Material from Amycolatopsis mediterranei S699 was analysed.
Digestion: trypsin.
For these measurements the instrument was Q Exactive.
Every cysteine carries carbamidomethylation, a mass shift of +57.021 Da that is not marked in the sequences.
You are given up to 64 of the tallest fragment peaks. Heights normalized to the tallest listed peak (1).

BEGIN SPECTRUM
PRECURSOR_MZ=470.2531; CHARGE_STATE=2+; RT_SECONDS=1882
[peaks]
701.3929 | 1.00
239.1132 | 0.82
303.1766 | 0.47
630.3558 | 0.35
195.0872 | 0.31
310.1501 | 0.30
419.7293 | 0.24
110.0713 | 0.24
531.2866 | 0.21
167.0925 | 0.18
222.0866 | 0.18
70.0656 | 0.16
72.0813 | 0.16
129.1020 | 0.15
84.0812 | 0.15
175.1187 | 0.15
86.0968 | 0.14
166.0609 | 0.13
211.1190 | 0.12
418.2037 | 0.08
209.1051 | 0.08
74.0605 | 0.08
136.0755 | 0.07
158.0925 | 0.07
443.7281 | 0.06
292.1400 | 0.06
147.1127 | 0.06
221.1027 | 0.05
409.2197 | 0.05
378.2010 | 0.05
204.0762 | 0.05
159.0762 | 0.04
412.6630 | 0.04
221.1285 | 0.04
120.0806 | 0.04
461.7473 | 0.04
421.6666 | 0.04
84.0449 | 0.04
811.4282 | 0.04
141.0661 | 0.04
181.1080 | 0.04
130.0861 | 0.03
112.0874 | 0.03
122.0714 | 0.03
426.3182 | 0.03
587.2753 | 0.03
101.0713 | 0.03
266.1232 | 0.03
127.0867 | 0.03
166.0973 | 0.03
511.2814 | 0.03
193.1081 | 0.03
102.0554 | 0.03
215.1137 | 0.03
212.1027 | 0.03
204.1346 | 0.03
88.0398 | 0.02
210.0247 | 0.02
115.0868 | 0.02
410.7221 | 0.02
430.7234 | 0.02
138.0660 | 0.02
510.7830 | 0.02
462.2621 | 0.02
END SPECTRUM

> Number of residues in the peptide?
Length: 9 residues.

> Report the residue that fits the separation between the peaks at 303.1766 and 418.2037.
That is a gap of 115.0271, so it matches aspartate (D) (residue mass 115.0269).

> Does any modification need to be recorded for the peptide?
Negative.

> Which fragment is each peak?
175.1187 (y1), 303.1766 (y3), 418.2037 (y4), 531.2866 (y5), 630.3558 (y6), 701.3929 (y7), 419.7293 (y8 2+), 239.1132 (b2), 310.1501 (b3), 409.2197 (b4), 158.0925 (y1-NH3), 215.1137 (y2-NH3), 410.7221 (y8-H2O 2+), 221.1027 (b2-H2O), 292.1400 (b3-H2O), 74.0605 (a1), 211.1190 (a2), 181.1080 (int HA-CO), 209.1051 (int HA), 72.0813 (imm(V)), 86.0968 (imm(L/I)), 88.0398 (imm(D)), 110.0713 (imm(H)), 112.0874 (imm(R-NH3))

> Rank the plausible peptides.
  THAVLDAGR (99%)